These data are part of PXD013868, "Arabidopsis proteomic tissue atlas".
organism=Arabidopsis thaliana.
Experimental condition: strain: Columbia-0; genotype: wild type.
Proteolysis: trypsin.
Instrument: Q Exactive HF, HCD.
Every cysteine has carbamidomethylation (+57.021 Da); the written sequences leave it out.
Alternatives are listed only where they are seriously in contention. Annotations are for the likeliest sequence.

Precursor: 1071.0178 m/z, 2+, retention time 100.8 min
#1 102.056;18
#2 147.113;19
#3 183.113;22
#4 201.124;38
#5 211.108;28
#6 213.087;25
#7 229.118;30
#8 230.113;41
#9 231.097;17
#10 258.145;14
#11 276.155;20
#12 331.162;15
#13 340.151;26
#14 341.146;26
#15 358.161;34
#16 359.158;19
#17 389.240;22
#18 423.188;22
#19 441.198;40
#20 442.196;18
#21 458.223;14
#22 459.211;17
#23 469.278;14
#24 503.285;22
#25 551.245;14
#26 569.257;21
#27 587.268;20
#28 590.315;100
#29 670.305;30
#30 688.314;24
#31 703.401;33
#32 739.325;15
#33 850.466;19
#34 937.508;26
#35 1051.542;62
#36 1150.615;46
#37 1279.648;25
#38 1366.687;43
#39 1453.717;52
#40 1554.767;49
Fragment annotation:
- 147.113: y1 +K
- 276.155: y2 +E
- 389.240: y3 +L
- 503.285: y4 +N
- 590.315: y5 +S
- 703.401: y6 +I
- 850.466: y7 +F
- 937.508: y8 +S
- 1051.542: y9 +N
- 1150.615: y10 +V
- 1279.648: y11 +E
- 1366.687: y12 +S
- 1453.717: y13 +S
- 1554.767: y14 +T
- 229.118: b2 +EV
- 358.161: b3 +E
- 459.211: b4 +T
- 587.268: b5 +Q
- 688.314: b6 +T
- 258.145: y2-18
- 211.108: b2-18
- 340.151: b3-18
- 441.198: b4-18
- 569.257: b5-18
- 670.305: b6-18
- 102.056: a1
- 201.124: a2
- 213.087: int(ET-18)
- 230.113: int(TQ)
- 231.097: int(ET)
- 331.162: int(TQT)
- 341.146: int(ETQ-18)
- 359.158: int(ETQ)
- 458.223: int(VETQ)
Suggested sequence: EVETQTSSEVNSFISNLEK
Confidence: confident, 99%
Lower-ranked matches: none
Chemical formula: C90H145N23O37
Monoisotopic mass: 2140.0172 Da
Mass error: +1.8 ppm
Intensity explained: 91%
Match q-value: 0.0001
Measured neutral mass: 2140.021 Da